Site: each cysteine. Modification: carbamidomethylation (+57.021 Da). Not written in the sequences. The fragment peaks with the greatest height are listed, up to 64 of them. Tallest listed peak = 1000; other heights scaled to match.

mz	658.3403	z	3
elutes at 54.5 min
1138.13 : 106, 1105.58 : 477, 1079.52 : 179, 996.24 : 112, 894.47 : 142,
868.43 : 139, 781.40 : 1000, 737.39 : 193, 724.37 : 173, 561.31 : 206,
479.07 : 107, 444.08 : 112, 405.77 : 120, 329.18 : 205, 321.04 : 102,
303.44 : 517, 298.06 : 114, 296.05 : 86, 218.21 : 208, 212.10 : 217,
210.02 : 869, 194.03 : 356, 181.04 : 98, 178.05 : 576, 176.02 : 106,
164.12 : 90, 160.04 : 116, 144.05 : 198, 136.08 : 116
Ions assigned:
mz,ion
561.31,y5
724.37,y6 +Y
781.40,y7 +G
894.47,y8 +I
1105.58,y10 +PN
737.39,b6
868.43,b7 +M
1079.52,b9 +PN
136.08,immonium Y
Possible sequences:
- FKGQYLMPNIGYGSNKR	fairly high, 90%
Calculated monoisotopic mass: 1971.9989 Da
Precursor error: +0.1 ppm
Explained intensity: 37%
Bonds covered: 6 of 16
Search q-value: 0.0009

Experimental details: Source species: Drosophila virilis. Experimental condition: treatment: FLAG-only control pull-down; extract: anti-FLAG affinity purification, on-bead tryptic digest. The digesting enzyme was trypsin. Which instrument and fragmentation? Q Exactive HF and HCD.